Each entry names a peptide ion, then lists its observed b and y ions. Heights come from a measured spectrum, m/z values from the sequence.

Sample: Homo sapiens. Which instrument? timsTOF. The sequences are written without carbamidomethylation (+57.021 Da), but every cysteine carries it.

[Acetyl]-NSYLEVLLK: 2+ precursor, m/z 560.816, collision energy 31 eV
[
244.093 | 52 = b2
260.197 | 41 = y2
373.281 | 48 = y3
407.156 | 48 = b3
472.349 | 58 = y4
601.392 | 48 = y5
649.283 | 39 = b5
714.476 | 100 = y6
748.351 | 24 = b6
877.539 | 71 = y7
964.571 | 27 = y8
]

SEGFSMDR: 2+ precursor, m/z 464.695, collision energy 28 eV
[
274.103 | 19 = b3
290.146 | 22 = y2
421.172 | 17 = b4
421.186 | 22 = y3
508.204 | 19 = b5
508.218 | 32 = y4
655.287 | 19 = y5
712.308 | 100 = y6
841.351 | 16 = y7
]

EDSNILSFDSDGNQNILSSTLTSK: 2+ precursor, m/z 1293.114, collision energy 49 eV
[
636.356 | 87 = y6
672.320 | 57 = b6
723.388 | 59 = y7
836.472 | 52 = y8
1223.506 | 100 = b11
]

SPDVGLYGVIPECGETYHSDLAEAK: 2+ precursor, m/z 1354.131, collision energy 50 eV
[
531.314 | 94 = y5
569.293 | 76 = b6
732.356 | 100 = b7
888.446 | 72 = b9
1001.530 | 61 = b10
]

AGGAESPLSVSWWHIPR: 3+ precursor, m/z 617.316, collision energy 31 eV
[
257.124 | 22 = b4
272.172 | 23 = y2
385.256 | 45 = y3
386.167 | 25 = b5
473.199 | 31 = b6
491.256 | 66 = y7^2
522.315 | 41 = y4
540.791 | 53 = y8^2
570.252 | 27 = b7
584.307 | 40 = y9^2
640.849 | 41 = y10^2
689.375 | 100 = y11^2
708.394 | 25 = y5
732.891 | 60 = y12^2
789.889 | 34 = b15^2
797.412 | 45 = y13^2
832.931 | 47 = y14^2
889.952 | 44 = y16^2
894.473 | 22 = y6
956.468 | 29 = b11
981.505 | 31 = y7
1080.574 | 21 = y8
1167.606 | 44 = y9
1280.690 | 29 = y10
1377.743 | 21 = y11
]

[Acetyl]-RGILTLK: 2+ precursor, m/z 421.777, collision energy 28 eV
[
256.140 | 11 = b2
260.197 | 43 = y2
361.245 | 43 = y3
369.224 | 15 = b3
474.329 | 77 = y4
482.309 | 100 = b4
583.356 | 64 = b5
587.413 | 39 = y5
644.434 | 13 = y6
696.440 | 57 = b6
]

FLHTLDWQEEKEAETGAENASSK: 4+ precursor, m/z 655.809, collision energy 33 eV
[
321.177 | 36 = y3
392.214 | 28 = y4
398.219 | 49 = b3
506.257 | 96 = y5
585.783 | 45 = b9^2
635.299 | 39 = y6
661.315 | 83 = y13^2
706.337 | 49 = y7
727.377 | 100 = b6
763.358 | 67 = y8
778.873 | 39 = b12^2
790.358 | 42 = y15^2
814.391 | 93 = b13^2
854.387 | 93 = y16^2
864.406 | 38 = y9
878.912 | 69 = b14^2
913.457 | 32 = b7
957.947 | 38 = b16^2
993.448 | 39 = y10
993.466 | 23 = b17^2
1041.515 | 49 = b8
1064.485 | 25 = y11
1170.558 | 64 = b9
1427.695 | 29 = b11
]